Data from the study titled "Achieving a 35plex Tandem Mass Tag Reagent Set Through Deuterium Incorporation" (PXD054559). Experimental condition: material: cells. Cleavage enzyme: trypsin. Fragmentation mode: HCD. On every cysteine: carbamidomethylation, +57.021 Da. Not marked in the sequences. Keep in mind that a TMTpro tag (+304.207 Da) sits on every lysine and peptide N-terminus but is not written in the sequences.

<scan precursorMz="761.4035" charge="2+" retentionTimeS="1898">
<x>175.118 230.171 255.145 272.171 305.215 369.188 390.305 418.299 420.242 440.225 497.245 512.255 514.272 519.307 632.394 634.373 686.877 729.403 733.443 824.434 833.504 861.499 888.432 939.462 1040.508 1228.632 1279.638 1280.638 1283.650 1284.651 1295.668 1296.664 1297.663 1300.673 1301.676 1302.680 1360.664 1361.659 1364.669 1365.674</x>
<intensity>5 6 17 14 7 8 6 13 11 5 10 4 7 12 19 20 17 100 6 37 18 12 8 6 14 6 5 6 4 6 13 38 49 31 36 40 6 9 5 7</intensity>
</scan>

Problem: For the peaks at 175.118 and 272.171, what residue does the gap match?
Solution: gap=97.053; residue=proline (P); residue mass=97.053

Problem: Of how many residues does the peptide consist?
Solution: 10 residues.

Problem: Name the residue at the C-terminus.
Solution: Arginine, written R.

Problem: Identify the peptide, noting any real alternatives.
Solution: LTDQVM[Oxidation]QNPR
Match confidence: confident, 99%
Runners-up: n/a

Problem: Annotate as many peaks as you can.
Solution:
  175.118 y1
  272.171 y2
  514.272 y4
  888.432 y7
  418.299 b1
  634.373 b3
  861.499 b5
  255.145 y2-NH3
  369.188 y3-NH3
  497.245 y4-NH3
  824.434 y7-CH4SO
  939.462 y8-CH4SO
  1040.508 y9-CH4SO
  390.305 a1
  833.504 a5
  729.403 parent-CH4SO++
  305.215 tag ion